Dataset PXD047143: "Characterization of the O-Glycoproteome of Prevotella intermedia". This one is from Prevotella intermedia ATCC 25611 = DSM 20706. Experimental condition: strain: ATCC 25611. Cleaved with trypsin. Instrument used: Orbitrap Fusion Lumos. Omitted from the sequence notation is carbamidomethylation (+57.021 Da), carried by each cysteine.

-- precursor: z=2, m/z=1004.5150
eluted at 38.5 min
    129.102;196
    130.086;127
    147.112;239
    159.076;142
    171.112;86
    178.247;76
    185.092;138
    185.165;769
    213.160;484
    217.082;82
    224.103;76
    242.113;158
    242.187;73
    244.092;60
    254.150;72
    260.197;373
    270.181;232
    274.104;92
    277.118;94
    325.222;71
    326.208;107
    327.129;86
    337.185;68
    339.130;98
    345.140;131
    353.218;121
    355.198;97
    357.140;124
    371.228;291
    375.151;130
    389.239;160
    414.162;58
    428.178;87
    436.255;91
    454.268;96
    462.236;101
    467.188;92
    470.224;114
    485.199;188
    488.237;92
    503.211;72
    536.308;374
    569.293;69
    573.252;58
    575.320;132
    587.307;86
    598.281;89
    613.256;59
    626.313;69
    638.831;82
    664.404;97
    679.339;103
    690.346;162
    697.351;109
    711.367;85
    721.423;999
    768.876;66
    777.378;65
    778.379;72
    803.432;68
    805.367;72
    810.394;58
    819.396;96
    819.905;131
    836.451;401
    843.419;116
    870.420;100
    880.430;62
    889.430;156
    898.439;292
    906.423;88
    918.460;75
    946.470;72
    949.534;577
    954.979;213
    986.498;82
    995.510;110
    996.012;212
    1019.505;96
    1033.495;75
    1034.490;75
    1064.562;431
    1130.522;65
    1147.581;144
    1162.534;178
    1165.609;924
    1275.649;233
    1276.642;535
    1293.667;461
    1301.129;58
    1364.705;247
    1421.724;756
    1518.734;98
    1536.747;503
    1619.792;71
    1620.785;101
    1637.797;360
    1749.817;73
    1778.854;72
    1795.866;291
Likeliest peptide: VLGTTDGAQTDLDGKFELK
Conf.: very strong, 99%
Other candidates: none found
Elemental formula: C87H142N22O32
Precursor mass error: -0.3 ppm
Cleavages seen: 18 of 18
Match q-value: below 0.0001
Precursor neutral mass: 2007.015 Da
Peaks accounted for: 129.102 -> y1-H2O+, 130.086 -> y1-NH3+, 147.112 -> y1+, 159.076 -> int. GT, 171.112 -> int. LG, 185.165 -> a2+, 213.160 -> b2+, 217.082 -> int. TD, 242.187 -> a3+, 244.092 -> int. DGA, 260.197 -> y2+, 270.181 -> b3+, 274.104 -> int. TDG, 277.118 -> int. FE, 327.129 -> int. QTD-H2O, 345.140 -> int. QTD, 353.218 -> b4-H2O+, 371.228 -> b4+, 375.151 -> int. GTTD, 389.239 -> y3+, 454.268 -> b5-H2O+, 462.236 -> int. GKFE, 536.308 -> y4+, 569.293 -> b6-H2O+, 587.307 -> b6+, 626.313 -> b7-H2O+, 664.404 -> y5+, 697.351 -> b8-H2O+, 711.367 -> y13++, 721.423 -> y6+, 768.876 -> y14++, 810.394 -> b16++, 819.396 -> y15++, 819.905 -> y15++ 13C, 836.451 -> y7+, 843.419 -> b9+, 889.430 -> y17-H2O++, 898.439 -> y17++, 946.470 -> y18-NH3++, 949.534 -> y8+, 954.979 -> y18++, 995.510 -> parent-H2O++, 996.012 -> parent-H2O++ 13C, 1064.562 -> y9+, 1165.609 -> y10+, 1275.649 -> y11-H2O+, 1276.642 -> y11-NH3+, 1293.667 -> y11+, 1364.705 -> y12+, 1421.724 -> y13+, 1518.734 -> y14-H2O+, 1536.747 -> y14+, 1619.792 -> b16+, 1620.785 -> y15-NH3+, 1637.797 -> y15+, 1778.854 -> y17-NH3+, 1795.866 -> y17+